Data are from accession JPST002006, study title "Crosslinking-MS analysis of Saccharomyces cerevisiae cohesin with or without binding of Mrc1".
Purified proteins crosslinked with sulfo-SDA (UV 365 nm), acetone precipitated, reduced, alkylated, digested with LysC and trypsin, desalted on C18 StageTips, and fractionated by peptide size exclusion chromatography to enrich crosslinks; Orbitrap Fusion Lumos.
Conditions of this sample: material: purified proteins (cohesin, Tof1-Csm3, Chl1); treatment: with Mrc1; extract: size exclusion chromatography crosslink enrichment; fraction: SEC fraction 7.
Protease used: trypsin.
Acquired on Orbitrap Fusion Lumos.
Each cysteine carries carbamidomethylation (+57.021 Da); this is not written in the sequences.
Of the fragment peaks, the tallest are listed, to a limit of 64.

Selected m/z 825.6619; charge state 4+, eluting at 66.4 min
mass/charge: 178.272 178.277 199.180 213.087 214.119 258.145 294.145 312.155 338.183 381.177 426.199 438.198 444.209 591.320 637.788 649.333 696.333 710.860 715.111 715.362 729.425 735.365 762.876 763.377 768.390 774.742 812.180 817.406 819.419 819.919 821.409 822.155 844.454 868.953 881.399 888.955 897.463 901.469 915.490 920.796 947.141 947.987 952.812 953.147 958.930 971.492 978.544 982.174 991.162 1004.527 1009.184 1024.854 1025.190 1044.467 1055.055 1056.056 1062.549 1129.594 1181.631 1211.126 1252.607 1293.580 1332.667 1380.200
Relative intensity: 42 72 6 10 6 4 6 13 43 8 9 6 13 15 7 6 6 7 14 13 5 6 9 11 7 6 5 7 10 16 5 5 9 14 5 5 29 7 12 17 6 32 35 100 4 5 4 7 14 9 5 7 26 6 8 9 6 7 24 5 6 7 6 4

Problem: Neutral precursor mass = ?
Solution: M = (m/z − 1.00728) × 4 = 3298.618 Da.

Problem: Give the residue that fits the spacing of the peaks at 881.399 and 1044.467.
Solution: For a gap of 163.068, the match is tyrosine (Y), with residue mass 163.063.

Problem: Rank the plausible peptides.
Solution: ETVNPPNEYFTLTGVLNNDPIFKDKDYR
How sure: secure, 99%

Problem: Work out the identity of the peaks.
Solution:
mz,ion
338.183,y2+
696.333,y5+
971.492,y7+
1181.631,y9+
591.320,y9++
762.876,y12++
819.419,y13++
868.953,y14++
897.463,y15++
947.987,y16++
1004.527,y17++
1055.055,y18++
1380.200,y23++
952.812,y24+++
444.209,b4+
881.399,b8+
1044.467,b9+
888.955,y15-NH3++
213.087,b2-H2O+
312.155,b3-H2O+
426.199,b4-H2O+
821.409,precursor-NH3++++
258.145,internal-TGV
438.198,internal-PPNE
729.425,internal-PIFKDK
763.377,y12++ isotope
819.919,y13++ isotope
953.147,y24+++ isotope

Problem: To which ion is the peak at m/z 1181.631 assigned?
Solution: For m/z 1181.631, the assignment is y9+: the last 9 residues (PIFKDKDYR), charge 1+.